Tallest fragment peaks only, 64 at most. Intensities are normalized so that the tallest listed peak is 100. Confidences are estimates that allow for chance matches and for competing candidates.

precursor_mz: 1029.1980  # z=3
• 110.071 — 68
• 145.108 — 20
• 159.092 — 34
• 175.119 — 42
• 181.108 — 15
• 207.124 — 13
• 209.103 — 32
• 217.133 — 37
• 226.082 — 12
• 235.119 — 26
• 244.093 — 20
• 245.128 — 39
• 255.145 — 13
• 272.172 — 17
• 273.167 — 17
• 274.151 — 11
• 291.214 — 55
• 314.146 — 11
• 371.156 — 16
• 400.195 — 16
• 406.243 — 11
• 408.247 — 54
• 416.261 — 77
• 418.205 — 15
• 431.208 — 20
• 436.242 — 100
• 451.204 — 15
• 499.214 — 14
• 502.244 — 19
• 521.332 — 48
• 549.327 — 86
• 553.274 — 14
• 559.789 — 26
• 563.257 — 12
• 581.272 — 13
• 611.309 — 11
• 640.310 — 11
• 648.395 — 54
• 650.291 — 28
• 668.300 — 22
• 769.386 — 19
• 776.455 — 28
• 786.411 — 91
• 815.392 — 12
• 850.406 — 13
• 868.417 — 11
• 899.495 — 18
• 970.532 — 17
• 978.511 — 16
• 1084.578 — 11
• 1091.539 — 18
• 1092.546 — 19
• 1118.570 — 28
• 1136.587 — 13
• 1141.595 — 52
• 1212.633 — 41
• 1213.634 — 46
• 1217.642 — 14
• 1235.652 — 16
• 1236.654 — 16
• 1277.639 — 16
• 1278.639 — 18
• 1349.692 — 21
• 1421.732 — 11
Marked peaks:
mz,ion
436.242,b3
786.411,y7
549.327,b4
416.261,y3
110.071,Imm-H
648.395,b5
408.247,a3
1141.595,y11
521.332,a4
1213.634,y12 M+1
175.119,y1
1212.633,y12
245.128,int PF
217.133,int PF-CO
159.092,Imm-W
209.103,int AH
1118.570,b10-H2O
776.455,b6
559.789,b10-H2O^2
235.119,int PH
1349.692,y13
145.108,whole tag
244.093,int DQ
431.208,int PFW
502.244,int PFWA
769.386,y7-NH3
899.495,y8
970.532,y9
1236.654,b11 M+1
978.511,b8
371.156,int PSAD
1235.652,b11
181.108,int AH-CO
499.214,int PSADQ
1217.642,b11-H2O
207.124,int PH-CO
1136.587,b10
314.146,int AGNA
1084.578,y10
Peptide call: (+144.10)-GPHLVQSDGTVPFWAHAGNAIPSADQIR
Est. probability: 99%
Elemental formula: C135[13C]3H209N40[15N]O40 | Calculated mass: 3084.5652 Da | Backbone bonds with an ion: 16 of 27 | Source protein: Protein ERGIC-53 (Lman1, Q9D0F3) | Protein positions: 62-89

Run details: Sample species: Mus musculus. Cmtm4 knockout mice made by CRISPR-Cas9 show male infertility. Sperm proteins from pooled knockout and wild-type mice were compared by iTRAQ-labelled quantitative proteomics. Sample details: material: sperm; itraq mix: Cmtm4 knockout and wild type. The proteins had been digested by trypsin. The instrument used was Q Exactive.